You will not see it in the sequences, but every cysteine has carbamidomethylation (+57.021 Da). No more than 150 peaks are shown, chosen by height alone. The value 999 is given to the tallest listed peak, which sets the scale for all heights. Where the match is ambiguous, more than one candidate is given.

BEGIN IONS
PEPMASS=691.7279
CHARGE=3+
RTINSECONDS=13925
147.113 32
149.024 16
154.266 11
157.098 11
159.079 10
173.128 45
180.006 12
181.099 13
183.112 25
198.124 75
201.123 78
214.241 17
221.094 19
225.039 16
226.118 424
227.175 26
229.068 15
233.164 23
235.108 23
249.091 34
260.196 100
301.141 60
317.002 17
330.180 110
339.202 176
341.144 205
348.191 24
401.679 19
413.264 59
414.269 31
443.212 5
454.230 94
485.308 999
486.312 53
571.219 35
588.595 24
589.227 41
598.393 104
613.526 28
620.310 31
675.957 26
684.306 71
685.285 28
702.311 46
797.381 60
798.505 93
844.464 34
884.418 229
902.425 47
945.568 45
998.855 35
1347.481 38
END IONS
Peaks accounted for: y1 = 147.113, y2 = 260.196, y4 = 485.308, y5 = 598.393, y7 = 798.505, y8 = 945.568, b2 = 249.091, b5 = 589.227, b6 = 702.311, b8 = 902.425, b5-18 = 571.219, b6-18 = 684.306, b6-17 = 685.285, b7-18 = 797.381, b8-18 = 884.418, a2 = 221.094, IS-28 internal = 173.128, IS-18 internal = 183.112, PQ-28 internal = 198.124, IS internal = 201.123, PQ internal = 226.118, LI internal = 227.175, FS internal = 235.108, LFS-18 internal = 330.180, IPQ internal = 339.202, PQD internal = 341.144, LFS internal = 348.191, PQDL internal = 454.230, y4 isotope = 486.312
Putative peptide: M[Oxidation]TPQDLISLLFSLIPQIK, probability 99%
Modifications: oxidation on M1
Chemical formula: C96H161N21O27S
Monoisotopic mass: 2072.1592 Da
Error: +1.3 ppm
Explained intensity: 86%
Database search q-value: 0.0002
Measured neutral mass: 2072.162 Da
Residues whose order the peaks leave open: M1-T2, P3-D5, I7-S8, S12-L13, P15-Q16

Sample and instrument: The biological material was derived from Schistosoma mansoni. Recorded for this sample: material: male head; time: adult, 45 days after mouse infection; sex: male. Proteins were proteolysed with trypsin.